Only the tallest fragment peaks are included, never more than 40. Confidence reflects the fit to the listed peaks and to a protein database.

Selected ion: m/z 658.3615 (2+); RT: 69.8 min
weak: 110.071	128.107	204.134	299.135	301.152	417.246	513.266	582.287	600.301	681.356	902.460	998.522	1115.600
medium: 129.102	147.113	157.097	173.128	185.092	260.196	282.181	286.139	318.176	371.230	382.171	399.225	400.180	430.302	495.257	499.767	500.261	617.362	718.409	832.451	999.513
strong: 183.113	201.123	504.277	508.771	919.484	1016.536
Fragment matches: y1 at 147.113 | y2 at 204.134 | y3 at 318.176 | y4 at 417.246 | y5 at 504.277 | y6 at 617.362 | y7 at 718.409 | y8 at 832.451 | y9 at 919.484 | y10 at 1016.536 | y10^2+ at 508.771 | y11 at 1115.600 | b2 at 201.123 | y1-18 at 129.102 | y3-17 at 301.152 | y9-17 at 902.460 | y10-18 at 998.522 | y10-17 at 999.513 | y10-18^2+ at 499.767 | y10-17^2+ at 500.261 | b2-18 at 183.113 | b3-18 at 282.181 | b7-18 at 681.356 | a2 at 173.128 | internal PS-28 at 157.097 | internal PS at 185.092 | internal PSN at 299.135 | internal PSNT at 400.180 | internal PSNTI at 513.266 | internal PSNTIS at 600.301
Plausible peptides:
- VTVPSNTISVNGK: 0.99
Chemical formula: C56H98N16O20; Explained intensity: 85%; Backbone bonds with an ion: 11 of 12; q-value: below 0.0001; From protein: Cordon-bleu protein-like 1 (Cobll1, Q3UMF0); Location: 1246-1258; Protein's organism: Mus musculus; Observed mass: 1314.708 Da

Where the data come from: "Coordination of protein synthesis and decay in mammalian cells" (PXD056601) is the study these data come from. Sample: Mus musculus. The peptides come from proteins digested with trypsin. Acquisition: HCD on Orbitrap Exploris 480.